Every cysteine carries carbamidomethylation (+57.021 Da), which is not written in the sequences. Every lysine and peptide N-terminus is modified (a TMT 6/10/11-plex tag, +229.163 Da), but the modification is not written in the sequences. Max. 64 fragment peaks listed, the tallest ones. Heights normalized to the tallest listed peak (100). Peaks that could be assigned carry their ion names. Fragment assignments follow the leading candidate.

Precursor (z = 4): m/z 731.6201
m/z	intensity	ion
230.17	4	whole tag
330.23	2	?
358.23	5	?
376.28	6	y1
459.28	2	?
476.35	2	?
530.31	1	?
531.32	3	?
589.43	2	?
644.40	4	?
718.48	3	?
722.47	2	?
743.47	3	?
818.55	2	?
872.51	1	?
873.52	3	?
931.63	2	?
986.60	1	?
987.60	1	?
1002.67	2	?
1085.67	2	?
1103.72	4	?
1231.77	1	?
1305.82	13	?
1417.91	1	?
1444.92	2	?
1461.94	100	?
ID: YLVALGHAYHPEEFVCSQCGK
Confidence: about even

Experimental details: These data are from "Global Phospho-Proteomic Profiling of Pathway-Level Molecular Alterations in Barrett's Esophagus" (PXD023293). organism=Homo sapiens. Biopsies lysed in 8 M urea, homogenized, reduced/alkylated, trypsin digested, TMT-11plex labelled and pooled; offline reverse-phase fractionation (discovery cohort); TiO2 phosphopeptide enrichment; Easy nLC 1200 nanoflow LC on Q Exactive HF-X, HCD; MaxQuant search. Sample details: material: esophageal biopsy; multiplexed: Barrett's esophagus, paired adjacent normal and non-Barrett's control biopsies. Proteolytic enzyme: trypsin. Source instrument: Q Exactive HF-X. Note that fragments of known charge are reported as if singly charged.